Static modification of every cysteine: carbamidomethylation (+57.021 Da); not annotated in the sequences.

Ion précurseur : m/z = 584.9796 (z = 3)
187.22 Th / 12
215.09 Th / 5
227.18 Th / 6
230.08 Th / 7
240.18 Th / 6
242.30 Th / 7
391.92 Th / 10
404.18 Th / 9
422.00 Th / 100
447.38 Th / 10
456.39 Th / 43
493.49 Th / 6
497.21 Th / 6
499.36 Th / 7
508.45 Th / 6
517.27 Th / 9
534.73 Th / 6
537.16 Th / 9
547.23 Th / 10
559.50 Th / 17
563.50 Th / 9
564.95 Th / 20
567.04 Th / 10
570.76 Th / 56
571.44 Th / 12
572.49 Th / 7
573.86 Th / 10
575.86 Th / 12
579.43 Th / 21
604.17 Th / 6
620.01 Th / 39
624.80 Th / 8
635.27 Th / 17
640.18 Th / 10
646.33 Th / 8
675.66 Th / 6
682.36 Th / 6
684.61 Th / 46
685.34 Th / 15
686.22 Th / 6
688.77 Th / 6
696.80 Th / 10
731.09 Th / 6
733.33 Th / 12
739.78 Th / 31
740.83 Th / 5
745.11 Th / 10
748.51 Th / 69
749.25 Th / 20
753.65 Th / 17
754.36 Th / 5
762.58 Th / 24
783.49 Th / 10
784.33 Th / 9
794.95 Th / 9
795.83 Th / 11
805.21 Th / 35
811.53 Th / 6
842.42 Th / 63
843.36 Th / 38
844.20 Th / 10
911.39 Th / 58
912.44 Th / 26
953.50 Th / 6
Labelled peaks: b2-H2O 240.18; b10³⁺ 422.00; b4-H2O 497.21; y13³⁺ 537.16; y9²⁺ 563.50; y5 604.17; y10²⁺ 620.01; y11²⁺ 684.61; b11²⁺ 696.80; y6 733.33; y12²⁺ 748.51; b12²⁺ 753.65; b13-H2O²⁺ 794.95; y13²⁺ 805.21
Top hit: (carb)-TLQELRVHENEITK - 0.65
Measured neutral mass: 1751.917 Da

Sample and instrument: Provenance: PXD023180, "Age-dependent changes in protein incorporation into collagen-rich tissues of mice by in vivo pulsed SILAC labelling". The sample originates from Mus musculus. Conditions of this sample: treatment: pulsed SILAC heavy lysine diet. The protease here was trypsin. Note that fragmentation was by CID. MS2 resolution: low (0.5 m/z tolerance).